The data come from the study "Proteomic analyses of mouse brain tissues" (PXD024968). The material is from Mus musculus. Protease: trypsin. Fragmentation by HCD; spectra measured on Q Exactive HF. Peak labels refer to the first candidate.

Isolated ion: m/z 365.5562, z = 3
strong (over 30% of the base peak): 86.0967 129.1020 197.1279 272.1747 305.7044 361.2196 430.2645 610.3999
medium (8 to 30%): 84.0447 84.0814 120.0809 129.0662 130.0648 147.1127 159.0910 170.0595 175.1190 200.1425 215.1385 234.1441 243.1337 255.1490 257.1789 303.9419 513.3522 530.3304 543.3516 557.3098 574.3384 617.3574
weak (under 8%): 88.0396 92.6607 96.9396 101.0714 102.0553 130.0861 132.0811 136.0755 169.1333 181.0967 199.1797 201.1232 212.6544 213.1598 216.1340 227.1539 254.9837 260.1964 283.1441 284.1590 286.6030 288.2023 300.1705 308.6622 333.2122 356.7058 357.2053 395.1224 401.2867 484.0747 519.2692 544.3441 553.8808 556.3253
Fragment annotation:
Imm-E-H2O	84.04
Imm-K-NH3	84.08
Imm-L/I	86.10
a1	102.06
y1	175.12
y3-NH3 2+	200.14
a2	215.14
b2	243.13
y4 2+	257.18
y2	288.20
y5 2+	305.70
y6-H2O 2+	361.22
y4	513.35
y5	610.40
Top candidate: EIIEPPKIR
Assignment confidence: 0.95
Mods: none
Calculated mass: 1093.6495 Da
Mass error: -2.5 ppm
Bonds covered: 5 of 8
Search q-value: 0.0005
Protein's organism: Mus musculus
Observed mass: 1093.647 Da
Stretches of unproven order: E1-I2, I3-E4, P6-K7